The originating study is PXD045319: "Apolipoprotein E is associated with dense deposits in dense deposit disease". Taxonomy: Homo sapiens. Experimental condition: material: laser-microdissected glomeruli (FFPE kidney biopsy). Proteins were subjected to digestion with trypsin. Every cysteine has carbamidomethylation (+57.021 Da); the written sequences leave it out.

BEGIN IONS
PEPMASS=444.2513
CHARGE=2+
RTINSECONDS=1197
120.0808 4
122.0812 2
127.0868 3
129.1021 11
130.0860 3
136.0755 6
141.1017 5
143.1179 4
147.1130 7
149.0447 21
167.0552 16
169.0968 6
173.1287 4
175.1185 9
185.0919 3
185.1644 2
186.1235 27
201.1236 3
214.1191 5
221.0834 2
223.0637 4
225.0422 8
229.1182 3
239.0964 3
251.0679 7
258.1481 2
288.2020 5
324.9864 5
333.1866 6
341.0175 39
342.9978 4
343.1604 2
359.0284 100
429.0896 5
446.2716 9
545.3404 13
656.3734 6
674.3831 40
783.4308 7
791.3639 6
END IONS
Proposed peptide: NVEVLASR
How sure: near certain, 99%
Modifications: none; Formula: C37H66N12O13; Mass error: +0.9 ppm; Intensity explained: 28%; Bond coverage: 5 of 7; Organism: Homo sapiens; Residues the ladder does not order: N1-V2, A6-S7
Identified fragments: 175.1185: y1, 186.1235: a2, 214.1191: b2, 333.1866: y3, 343.1604: b3, 446.2716: y4, 545.3404: y5, 656.3734: y6-H2O, 674.3831: y6